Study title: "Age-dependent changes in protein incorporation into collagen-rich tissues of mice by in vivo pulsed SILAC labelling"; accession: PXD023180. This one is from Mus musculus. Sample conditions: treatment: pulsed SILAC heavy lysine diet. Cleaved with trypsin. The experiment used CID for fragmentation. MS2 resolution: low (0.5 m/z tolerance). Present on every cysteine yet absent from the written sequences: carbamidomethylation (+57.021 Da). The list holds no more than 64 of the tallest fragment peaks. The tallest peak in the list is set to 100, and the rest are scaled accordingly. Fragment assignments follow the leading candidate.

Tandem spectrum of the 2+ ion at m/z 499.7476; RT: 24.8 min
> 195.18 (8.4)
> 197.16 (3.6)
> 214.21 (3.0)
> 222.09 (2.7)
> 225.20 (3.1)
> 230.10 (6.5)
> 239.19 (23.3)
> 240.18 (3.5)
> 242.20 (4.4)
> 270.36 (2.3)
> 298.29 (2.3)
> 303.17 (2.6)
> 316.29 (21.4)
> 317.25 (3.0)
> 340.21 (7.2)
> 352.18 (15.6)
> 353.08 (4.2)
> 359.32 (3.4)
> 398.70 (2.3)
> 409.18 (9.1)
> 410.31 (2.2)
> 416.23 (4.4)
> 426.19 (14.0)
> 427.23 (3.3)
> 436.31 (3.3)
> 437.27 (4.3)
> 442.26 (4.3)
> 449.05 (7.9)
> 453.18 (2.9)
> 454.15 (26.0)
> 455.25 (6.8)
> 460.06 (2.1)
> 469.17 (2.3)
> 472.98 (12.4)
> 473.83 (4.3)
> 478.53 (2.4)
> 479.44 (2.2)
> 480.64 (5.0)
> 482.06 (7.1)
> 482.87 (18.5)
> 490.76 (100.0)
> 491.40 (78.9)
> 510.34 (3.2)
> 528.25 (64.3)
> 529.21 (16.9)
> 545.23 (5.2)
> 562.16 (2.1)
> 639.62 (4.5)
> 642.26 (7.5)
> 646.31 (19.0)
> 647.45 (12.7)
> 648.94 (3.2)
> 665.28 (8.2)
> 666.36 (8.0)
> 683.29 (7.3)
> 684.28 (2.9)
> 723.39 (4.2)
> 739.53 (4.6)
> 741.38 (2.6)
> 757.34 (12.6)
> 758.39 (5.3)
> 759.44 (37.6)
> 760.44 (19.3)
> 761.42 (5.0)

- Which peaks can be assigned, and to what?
  490.76 prec-H2O^2+ | 528.25 y4 | 454.15 b4-NH3 | 316.29 y2 | 529.21 y4 iso1 | 757.34 y6 | 665.28 b6-H2O | 642.26 y5 | 683.29 b6 | 340.21 b3-NH3 | 455.25 b4-NH3 iso1 | 758.39 y6 iso1 | 242.20 b2 | 510.34 y4-H2O | 225.20 b2-NH3 | 214.21 a2 | 684.28 b6 iso1 | 453.18 b4-H2O

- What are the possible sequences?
  QIDNPDYK(+6.02)
Estimated confidence: 99%

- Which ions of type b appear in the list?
  b2 and b6.

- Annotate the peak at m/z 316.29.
  m/z 316.29, ion y2, the last 2 residues (YK), charge 1+.

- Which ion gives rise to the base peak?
  m/z 490.76 is due to prec-H2O^2+, that is, the whole peptide after loss of water.

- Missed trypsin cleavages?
  It has none.